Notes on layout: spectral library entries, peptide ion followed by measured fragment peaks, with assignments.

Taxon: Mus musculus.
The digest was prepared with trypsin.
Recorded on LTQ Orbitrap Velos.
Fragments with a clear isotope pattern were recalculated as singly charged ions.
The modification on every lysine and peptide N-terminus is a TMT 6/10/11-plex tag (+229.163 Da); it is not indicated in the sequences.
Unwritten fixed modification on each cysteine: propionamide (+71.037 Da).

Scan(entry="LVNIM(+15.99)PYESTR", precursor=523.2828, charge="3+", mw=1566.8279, MZ=[101.07, 110.07, 111.32, 118.37, 120.08, 136.08, 151.12, 154.78, 175.12, 191.66, 230.17, 248.18, 266.13, 283.17, 291.21, 299.25, 312.72, 314.17, 334.59, 359.22, 368.80, 376.28, 376.68, 442.33, 472.77, 501.95, 556.37, 574.28, 641.47, 643.34, 655.31, 669.45, 674.48, 706.31, 723.24, 735.52, 752.36, 769.99, 854.35, 889.65, 899.36, 1214.26, 1422.58], ab=[5, 33, 5, 4, 14, 7, 5, 5, 11, 5, 25, 18, 4, 17, 4, 6, 5, 5, 5, 5, 5, 13, 7, 7, 7, 29, 57, 5, 6, 5, 7, 40, 4, 5, 4, 4, 100, 5, 8, 6, 6, 5, 5], ann=["", "", "", "", "", "immonium Y", "", "", "y1", "", "tag ion", "", "", "", "", "", "", "", "", "", "", "", "y6²⁺", "", "", "precursor-CH4SO³⁺", "b3", "", "", "", "y5", "b4", "", "", "", "", "y6", "", "", "", "", "", ""])
Posterior probability: 0.98

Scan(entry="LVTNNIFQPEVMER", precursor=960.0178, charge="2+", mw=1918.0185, MZ=[100.78, 101.07, 112.09, 119.73, 120.08, 124.61, 162.16, 163.13, 167.45, 175.12, 175.96, 176.16, 188.16, 195.32, 219.62, 227.10, 229.17, 230.17, 233.09, 261.09, 270.94, 276.13, 304.16, 315.26, 326.17, 330.14, 343.25, 366.26, 368.23, 399.24, 414.33, 418.17, 435.20, 442.32, 449.26, 485.74, 534.27, 540.23, 543.36, 635.62, 649.54, 657.42, 725.36, 743.34, 743.47, 744.45, 754.44, 760.37, 770.48, 771.45, 839.55, 853.38, 856.54, 871.41, 884.54, 888.42, 926.48, 951.51, 977.14, 1031.60, 1035.49, 1148.57, 1159.67, 1262.60, 1282.84, 1376.67, 1477.71, 1511.17, 1516.44, 1576.80, 1577.77, 1689.86, 1744.91, 1761.90, 1764.92, 1919.02], ab=[4, 3, 4, 3, 9, 3, 3, 3, 3, 39, 4, 3, 10, 3, 3, 21, 5, 100, 3, 4, 4, 4, 4, 39, 14, 5, 71, 3, 3, 4, 10, 7, 6, 35, 3, 4, 21, 3, 12, 3, 3, 20, 3, 8, 6, 3, 4, 29, 3, 47, 3, 3, 8, 6, 18, 8, 3, 7, 4, 16, 24, 16, 12, 13, 3, 16, 32, 3, 3, 17, 11, 11, 5, 60, 6, 29], ann=["", "immonium Q", "immonium R-NH3", "", "immonium F", "", "", "", "", "y1", "", "", "", "", "", "PE internal", "", "tag ion", "ME-CO internal", "ME internal", "", "FQ internal", "y2", "a1", "PEV internal", "TNN internal", "b1", "", "", "", "a2", "y3-NH3", "y3", "b2", "", "", "y4", "", "b3", "", "", "b4", "", "y6-NH3", "", "", "b5-NH3", "y6", "", "b5", "", "", "a6", "y7-NH3", "b6", "y7", "", "precursor-NH3²⁺", "", "b7", "y8", "y9", "b8", "y10", "", "y11", "y12", "", "", "y13", "", "", "b13", "", "", "precursor"])
Posterior probability: 0.99

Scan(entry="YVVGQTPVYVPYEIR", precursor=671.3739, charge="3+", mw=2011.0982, MZ=[119.08, 135.67, 136.08, 169.13, 181.10, 197.13, 215.03, 230.17, 259.53, 275.10, 288.20, 296.38, 313.24, 319.62, 332.06, 339.19, 382.72, 390.65, 390.73, 395.19, 401.23, 430.25, 435.77, 450.07, 456.27, 456.77, 463.17, 478.78, 492.30, 591.37, 593.43, 599.00, 638.92, 648.40, 665.41, 677.36, 707.31, 761.78, 776.45, 828.14, 869.78, 877.50, 878.49, 939.50, 1038.56, 1065.08, 1135.62, 1208.09, 1340.83, 1420.63], ab=[6, 6, 16, 14, 6, 13, 7, 9, 7, 6, 10, 6, 6, 5, 6, 10, 49, 6, 9, 6, 6, 8, 8, 7, 9, 8, 6, 6, 16, 22, 6, 5, 9, 15, 8, 100, 6, 6, 57, 6, 5, 35, 15, 66, 20, 6, 47, 7, 20, 6], ann=["", "", "immonium Y", "PV-CO internal", "", "PV internal", "", "tag ion", "", "", "y2", "", "", "", "", "", "", "", "", "", "", "", "", "", "", "", "", "", "b2", "b3", "", "", "", "b4", "", "y5", "", "", "b5", "", "", "b6", "", "y7", "y8", "", "y9", "", "", ""])
Posterior probability: 0.99